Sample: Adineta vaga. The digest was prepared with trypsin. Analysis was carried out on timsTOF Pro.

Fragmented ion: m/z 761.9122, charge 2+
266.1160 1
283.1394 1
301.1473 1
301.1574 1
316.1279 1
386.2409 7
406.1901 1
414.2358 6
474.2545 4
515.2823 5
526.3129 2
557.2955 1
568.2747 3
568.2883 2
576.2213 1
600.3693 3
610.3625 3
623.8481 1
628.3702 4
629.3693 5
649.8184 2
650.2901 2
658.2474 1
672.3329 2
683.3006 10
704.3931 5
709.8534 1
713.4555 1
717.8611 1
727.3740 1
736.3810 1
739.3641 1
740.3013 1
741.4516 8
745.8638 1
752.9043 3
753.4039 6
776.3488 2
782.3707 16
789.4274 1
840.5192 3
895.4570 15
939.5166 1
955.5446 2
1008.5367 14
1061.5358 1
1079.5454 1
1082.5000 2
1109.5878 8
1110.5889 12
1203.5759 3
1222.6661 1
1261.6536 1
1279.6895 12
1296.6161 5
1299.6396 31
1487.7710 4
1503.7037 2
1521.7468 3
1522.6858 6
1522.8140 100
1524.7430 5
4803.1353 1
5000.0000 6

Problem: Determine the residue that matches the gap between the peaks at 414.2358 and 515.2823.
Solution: Observed 101.0465, residue mass 101.0477, matched to threonine (T).

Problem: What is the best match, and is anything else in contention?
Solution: EKGVTLLVDETYR
Estimated probability: 0.99

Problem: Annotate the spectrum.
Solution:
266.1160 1 unassigned
283.1394 1 unassigned
301.1473 1 unassigned
301.1574 1 unassigned
316.1279 1 unassigned
386.2409 7 a4
406.1901 1 unassigned
414.2358 6 b4
474.2545 4 unassigned
515.2823 5 b5
526.3129 2 unassigned
557.2955 1 unassigned
568.2747 3 y4
568.2883 2 unassigned
576.2213 1 unassigned
600.3693 3 a6
610.3625 3 b6-18
623.8481 1 unassigned
628.3702 4 b6
629.3693 5 unassigned
649.8184 2 unassigned
650.2901 2 unassigned
658.2474 1 unassigned
672.3329 2 unassigned
683.3006 10 y5
704.3931 5 unassigned
709.8534 1 unassigned
713.4555 1 a7
717.8611 1 unassigned
727.3740 1 unassigned
736.3810 1 unassigned
739.3641 1 unassigned
740.3013 1 unassigned
741.4516 8 b7
745.8638 1 unassigned
752.9043 3 prec-18(2+)
753.4039 6 prec-17(2+)
776.3488 2 unassigned
782.3707 16 y6
789.4274 1 unassigned
840.5192 3 b8
895.4570 15 y7
939.5166 1 unassigned
955.5446 2 b9
1008.5367 14 y8
1061.5358 1 unassigned
1079.5454 1 unassigned
1082.5000 2 unassigned
1109.5878 8 y9
1110.5889 12 unassigned
1203.5759 3 unassigned
1222.6661 1 unassigned
1261.6536 1 unassigned
1279.6895 12 unassigned
1296.6161 5 unassigned
1299.6396 31 unassigned
1487.7710 4 unassigned
1503.7037 2 unassigned
1521.7468 3 unassigned
1522.6858 6 unassigned
1522.8140 100 prec
1524.7430 5 unassigned
4803.1353 1 unassigned
5000.0000 6 unassigned

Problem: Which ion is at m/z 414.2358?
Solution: The peak at m/z 414.2358 is b4: the first 4 residues (EKGV), charge 1+.